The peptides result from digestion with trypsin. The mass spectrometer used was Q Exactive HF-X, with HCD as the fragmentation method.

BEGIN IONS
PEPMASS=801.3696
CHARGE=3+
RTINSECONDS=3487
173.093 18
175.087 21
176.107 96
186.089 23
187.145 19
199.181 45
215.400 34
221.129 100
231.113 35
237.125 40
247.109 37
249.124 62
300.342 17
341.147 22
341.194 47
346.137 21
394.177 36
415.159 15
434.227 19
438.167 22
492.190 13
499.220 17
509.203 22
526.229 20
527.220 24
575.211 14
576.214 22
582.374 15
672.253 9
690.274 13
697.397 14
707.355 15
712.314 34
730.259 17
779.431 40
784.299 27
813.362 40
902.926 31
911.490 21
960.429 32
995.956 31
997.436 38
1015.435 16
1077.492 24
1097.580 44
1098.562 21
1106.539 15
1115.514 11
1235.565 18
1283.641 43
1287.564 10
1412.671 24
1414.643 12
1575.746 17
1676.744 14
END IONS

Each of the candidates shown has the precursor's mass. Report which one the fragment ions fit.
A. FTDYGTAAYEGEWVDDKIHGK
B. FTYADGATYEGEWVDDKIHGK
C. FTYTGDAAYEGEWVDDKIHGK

B, sequence FTYADGATYEGEWVDDKIHGK. For the b and y ions, the match counts are 11 for A, 13 for B and 11 for C.

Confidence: 99%
Matched peaks: a2 (221.129), b2-H2O (231.113), b2 (249.124), y3 (341.194), b3-H2O (394.177), y5 (582.374), y6 (697.397), y16 2+ (902.926), y8 (911.490), y17 2+ (960.429), y18 2+ (995.956), y19 2+ (1077.492), y9 (1097.580), y11 (1283.641), y12 (1412.671), y13 (1575.746)